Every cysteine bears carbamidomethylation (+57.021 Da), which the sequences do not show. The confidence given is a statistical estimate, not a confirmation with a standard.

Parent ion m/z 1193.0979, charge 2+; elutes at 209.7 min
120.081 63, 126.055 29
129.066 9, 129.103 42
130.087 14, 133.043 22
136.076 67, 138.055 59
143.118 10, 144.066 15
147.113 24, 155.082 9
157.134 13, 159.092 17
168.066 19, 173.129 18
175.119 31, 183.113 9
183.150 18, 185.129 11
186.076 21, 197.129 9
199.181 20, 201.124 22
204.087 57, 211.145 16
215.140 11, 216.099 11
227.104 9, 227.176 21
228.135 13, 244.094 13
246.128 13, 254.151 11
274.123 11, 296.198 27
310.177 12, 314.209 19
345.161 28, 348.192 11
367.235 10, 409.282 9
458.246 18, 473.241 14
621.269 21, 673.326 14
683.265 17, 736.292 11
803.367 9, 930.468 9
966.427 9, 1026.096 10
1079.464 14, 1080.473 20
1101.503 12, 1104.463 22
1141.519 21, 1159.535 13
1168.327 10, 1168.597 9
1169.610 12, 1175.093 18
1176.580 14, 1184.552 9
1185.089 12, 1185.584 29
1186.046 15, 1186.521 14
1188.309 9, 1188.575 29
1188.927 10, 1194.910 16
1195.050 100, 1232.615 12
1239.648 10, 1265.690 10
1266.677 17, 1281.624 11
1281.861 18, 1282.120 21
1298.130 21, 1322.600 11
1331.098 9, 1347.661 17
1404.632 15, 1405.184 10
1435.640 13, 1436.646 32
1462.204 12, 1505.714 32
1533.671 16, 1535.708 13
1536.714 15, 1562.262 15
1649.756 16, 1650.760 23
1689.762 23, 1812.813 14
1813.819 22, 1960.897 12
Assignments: 147.113 y_1 +K, 310.177 y_2 +Y, 473.241 y_3 +Y, 673.326 y_5 +AE, 1079.464 y_8 +NYE, 1435.640 y_11 +NEI, 227.176 b_2 +IL, 314.209 b_3 +S, 129.103 y_1-H2O, 130.087 y_1-NH3, 296.198 b_3-H2O, 409.282 b_4-H2O, 199.181 a_2, 120.081 immonium F, 136.076 immonium Y
Rank 1: ILSLFYNVNEINYEAEYYK, fairly confident
Molecular formula: C113H161N23O34; Calculated monoisotopic mass: 2384.1576 Da; Precursor mass error: +9.9 ppm; Intensity explained: 20%; Cleavages seen: 8 of 18; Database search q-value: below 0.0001; Protein match: Arylphorin (100862800, G9I6Y1); Position in protein: 38-56; Organism: Bombyx mori

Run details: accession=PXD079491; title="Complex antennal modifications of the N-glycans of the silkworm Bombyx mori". The sample under study is from Bombyx mori. Experimental condition: extract: HILIC glycopeptide enrichment, trypsin in-solution digest. Proteins were cut into peptides with trypsin. Acquisition details: instrument Q Exactive HF, fragmentation HCD.